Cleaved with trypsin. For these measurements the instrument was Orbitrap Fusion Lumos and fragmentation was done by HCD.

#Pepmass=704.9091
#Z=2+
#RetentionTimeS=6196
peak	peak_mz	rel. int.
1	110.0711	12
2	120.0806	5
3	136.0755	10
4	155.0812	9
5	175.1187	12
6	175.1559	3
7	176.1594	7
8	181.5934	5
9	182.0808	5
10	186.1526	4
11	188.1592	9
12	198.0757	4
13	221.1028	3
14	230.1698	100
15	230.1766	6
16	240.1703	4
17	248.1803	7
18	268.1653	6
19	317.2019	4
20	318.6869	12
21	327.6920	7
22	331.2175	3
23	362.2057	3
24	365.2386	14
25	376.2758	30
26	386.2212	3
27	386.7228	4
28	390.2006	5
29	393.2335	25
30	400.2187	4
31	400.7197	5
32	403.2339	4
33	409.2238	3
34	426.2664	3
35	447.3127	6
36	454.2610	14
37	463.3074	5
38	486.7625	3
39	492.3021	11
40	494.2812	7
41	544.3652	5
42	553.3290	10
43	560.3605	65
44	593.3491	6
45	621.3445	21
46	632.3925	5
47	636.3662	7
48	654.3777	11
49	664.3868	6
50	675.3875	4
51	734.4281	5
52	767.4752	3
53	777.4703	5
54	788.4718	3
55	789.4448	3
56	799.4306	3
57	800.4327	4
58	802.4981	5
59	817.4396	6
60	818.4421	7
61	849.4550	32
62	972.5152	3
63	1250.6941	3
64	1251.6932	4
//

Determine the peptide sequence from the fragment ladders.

The precursor, m/z 704.9091 with charge state 2+, has neutral mass 1407.804 Da.

Take water plus a proton (19.018) as the start and read the y series from the C-terminus:
y1 376.2758: +357.2580 = K(+229.16)
y2 463.3074: +87.0316 = S
y3 560.3605: +97.0531 = P
y4 675.3875: +115.0270 = D
y5 788.4718: +113.0843 = L/I
Taking the last y ion from MH+ leaves 620.34 = unidentified residues

b ladder as read from the N-terminus, with a proton (1.007) as the base:
b1 393.2335: +392.2262 = Y with the terminal +229.16
b2 492.3021: +99.0686 = V
b3 621.3445: +129.0424 = E
b4 734.4281: +113.0836 = L/I
b5 849.4550: +115.0269 = D
MH+ less water exceeds the last b ion by 541.35, corresponding to unidentified residues

The peptide assignment is [+229.1629]-YVELDPSK[+229.1629], for which the calculated mass is 1407.802 Da. The ladders do not distinguish L from I.

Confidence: almost certain
Interpreted peaks:
376.2758: y1
463.3074: y2
560.3605: y3
675.3875: y4
788.4718: y5
393.2335: b1
492.3021: b2
621.3445: b3
734.4281: b4
849.4550: b5
365.2386: a1
593.3491: a3
136.0755: immonium Y
230.1698: whole tag
Further peaks fit a co-eluting peptide: [+229.1629]-YTIGLGQAK[+229.1629] (2+, m/z 704.93): y2 447.3127, b2 494.2812, y4 632.3925, b4 664.3868, b5 777.4703, y6 802.4981